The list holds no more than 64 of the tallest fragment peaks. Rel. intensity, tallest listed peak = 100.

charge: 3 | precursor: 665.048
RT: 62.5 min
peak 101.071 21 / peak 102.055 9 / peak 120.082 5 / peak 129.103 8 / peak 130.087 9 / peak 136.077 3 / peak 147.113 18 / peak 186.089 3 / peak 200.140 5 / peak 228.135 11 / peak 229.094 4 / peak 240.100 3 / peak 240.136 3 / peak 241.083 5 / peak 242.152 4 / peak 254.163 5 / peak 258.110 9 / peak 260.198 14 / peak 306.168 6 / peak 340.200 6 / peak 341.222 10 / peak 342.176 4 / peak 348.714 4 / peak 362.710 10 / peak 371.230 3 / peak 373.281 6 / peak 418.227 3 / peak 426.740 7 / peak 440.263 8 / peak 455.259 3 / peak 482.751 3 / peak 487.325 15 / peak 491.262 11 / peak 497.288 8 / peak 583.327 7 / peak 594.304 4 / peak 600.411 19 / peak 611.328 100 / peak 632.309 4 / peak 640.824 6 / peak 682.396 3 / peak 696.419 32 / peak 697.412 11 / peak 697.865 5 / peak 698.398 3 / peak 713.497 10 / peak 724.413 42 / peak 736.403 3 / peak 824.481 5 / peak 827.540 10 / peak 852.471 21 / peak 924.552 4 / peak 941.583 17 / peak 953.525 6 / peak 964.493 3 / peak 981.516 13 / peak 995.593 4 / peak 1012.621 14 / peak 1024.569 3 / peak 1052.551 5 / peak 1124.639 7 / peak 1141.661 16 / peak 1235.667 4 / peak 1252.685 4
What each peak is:
| m/z | ion |
|---|---|
| 101.071 | Q immonium |
| 102.055 | E immonium |
| 129.103 | y1-H2O+ |
| 130.087 | y1-NH3+ |
| 147.113 | y1+ |
| 186.089 | internal AN |
| 200.140 | internal NI-CO |
| 228.135 | internal NI |
| 229.094 | internal NN |
| 240.100 | internal QE-H2O |
| 242.152 | internal IQ |
| 254.163 | b2+ |
| 258.110 | internal QE |
| 260.198 | y2+ |
| 306.168 | b6++ |
| 341.222 | internal NLL |
| 342.176 | internal NNL |
| 362.710 | b7++ |
| 373.281 | y3+ |
| 418.227 | b8-NH3++ |
| 426.740 | b8++ |
| 440.263 | b4+ |
| 482.751 | b9-NH3++ |
| 487.325 | y4+ |
| 491.262 | b9++ |
| 497.288 | b5+ |
| 594.304 | b6-NH3+ |
| 600.411 | y5+ |
| 611.328 | b6+ |
| 632.309 | b12-NH3++ |
| 640.824 | b12++ |
| 696.419 | a7+ |
| 713.497 | y6+ |
| 724.413 | b7+ |
| 824.481 | a8+ |
| 827.540 | y7+ |
| 852.471 | b8+ |
| 924.552 | y8-NH3+ |
| 941.583 | y8+ |
| 953.525 | a9+ |
| 964.493 | b9-NH3+ |
| 981.516 | b9+ |
| 995.593 | y9-NH3+ |
| 1012.621 | y9+ |
| 1052.551 | b10+ |
| 1124.639 | y10-NH3+ |
| 1141.661 | y10+ |
| 1252.685 | y11-NH3+ |
Call: RPSVGNIQEANNLLNIIK (very strong)
Modified residues: none; Share of listed intensity explained: 89%; Cleavages seen: 15 of 17; Protein match: Small ribosomal subunit protein bS1m (MRP51, Q02950); Species: Saccharomyces cerevisiae; Observed mass: 1992.122 Da

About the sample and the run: The sample derives from Saccharomyces cerevisiae. Recorded for this sample: material: mitochondria; genotype: fmp40 deletion; method: Orbitrap Exploris 480, DDA positive mode. Protease: trypsin. Peptides were fragmented with HCD.